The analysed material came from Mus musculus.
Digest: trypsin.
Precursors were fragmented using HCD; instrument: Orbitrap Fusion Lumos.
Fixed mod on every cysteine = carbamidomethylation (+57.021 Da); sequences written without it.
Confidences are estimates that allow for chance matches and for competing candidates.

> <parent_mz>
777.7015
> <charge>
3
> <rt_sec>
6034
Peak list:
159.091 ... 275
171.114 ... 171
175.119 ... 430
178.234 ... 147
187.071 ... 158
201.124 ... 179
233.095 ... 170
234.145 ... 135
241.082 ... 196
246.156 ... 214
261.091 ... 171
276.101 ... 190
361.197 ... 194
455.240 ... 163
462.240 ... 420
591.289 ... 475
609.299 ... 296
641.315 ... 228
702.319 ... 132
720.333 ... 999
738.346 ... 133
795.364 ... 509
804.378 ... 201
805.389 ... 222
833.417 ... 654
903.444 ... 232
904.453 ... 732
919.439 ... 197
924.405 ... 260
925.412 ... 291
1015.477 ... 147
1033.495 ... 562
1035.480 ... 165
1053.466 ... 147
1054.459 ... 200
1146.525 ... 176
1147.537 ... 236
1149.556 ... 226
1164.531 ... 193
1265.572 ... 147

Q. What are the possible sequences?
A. VASNPYTWFTMEALEETWR [0.99]

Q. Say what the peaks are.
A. Imm-W 159.091 | b(2) 171.114 | y(1) 175.119 | int(TM) 233.095 | int(ME) 261.091 | y(2) 361.197 | y(3) 462.240 | y(4) 591.289 | y(5)-H2O 702.319 | y(5) 720.333 | y(6) 833.417 | y(7) 904.453 | b(8) 919.439 | y(8)-H2O 1015.477 | y(8) 1033.495 | y(9)-H2O 1146.525 | y(9)-H2O isotope 1147.537 | y(9) 1164.531 | y(10) 1265.572
Likely interfering peptide: AFVHWYVGEGMEEGEFSEAR, 3+, precursor 777.35. Ions: y(2) 246.156 | b(4) 455.240 | y(5) 609.299 | b(5) 641.315 | y(6) 738.346 | y(7) 795.364 | b(6) 804.378 | y(8) 924.405